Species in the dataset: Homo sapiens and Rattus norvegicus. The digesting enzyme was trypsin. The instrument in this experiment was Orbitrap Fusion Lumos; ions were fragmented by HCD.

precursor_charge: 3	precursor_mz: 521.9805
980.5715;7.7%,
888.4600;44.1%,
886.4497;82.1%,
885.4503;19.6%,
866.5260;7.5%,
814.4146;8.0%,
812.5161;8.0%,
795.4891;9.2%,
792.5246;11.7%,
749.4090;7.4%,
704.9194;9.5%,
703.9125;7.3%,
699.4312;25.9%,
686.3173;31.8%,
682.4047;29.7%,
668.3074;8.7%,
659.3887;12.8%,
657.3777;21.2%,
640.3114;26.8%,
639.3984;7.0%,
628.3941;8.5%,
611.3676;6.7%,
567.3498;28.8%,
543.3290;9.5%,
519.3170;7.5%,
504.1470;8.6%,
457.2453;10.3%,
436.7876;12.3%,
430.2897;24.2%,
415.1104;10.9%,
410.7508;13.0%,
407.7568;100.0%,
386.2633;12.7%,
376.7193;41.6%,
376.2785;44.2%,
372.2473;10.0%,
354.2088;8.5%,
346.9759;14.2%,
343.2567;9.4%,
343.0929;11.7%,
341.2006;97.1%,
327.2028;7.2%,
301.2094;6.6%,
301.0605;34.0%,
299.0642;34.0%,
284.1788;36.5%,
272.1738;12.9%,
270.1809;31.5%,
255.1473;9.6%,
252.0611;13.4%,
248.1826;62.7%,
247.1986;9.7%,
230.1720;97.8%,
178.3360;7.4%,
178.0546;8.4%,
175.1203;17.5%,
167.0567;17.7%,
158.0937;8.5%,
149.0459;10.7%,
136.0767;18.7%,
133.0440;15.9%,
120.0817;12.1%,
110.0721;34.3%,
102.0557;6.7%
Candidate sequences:
- [+229.1629]-LSHNAIASLRPR (99%)
Modified residues: a TMT 6/10/11-plex tag on the N-terminus
Molecular formula: C65[13C]4H119N22[15N]O18
Theoretical neutral mass: 1562.9208 Da
Error: -0.7 ppm
Bond coverage: 9 of 11
Assigned peaks:
immonium H 110.0721
y1-NH3 158.0937
y1 175.1203
tag ion 230.1720
y2-NH3 255.1473
y2 272.1738
b3++ 284.1788
b4++ 341.2006
b1 343.2567
b5++ 376.7193
b2 430.2897
b3 567.3498
y5-NH3 611.3676
y5 628.3941
y6-NH3 682.4047
y6 699.4312
y7-NH3 795.4891
y7 812.5161
y8-NH3 866.5260
y9-NH3 980.5715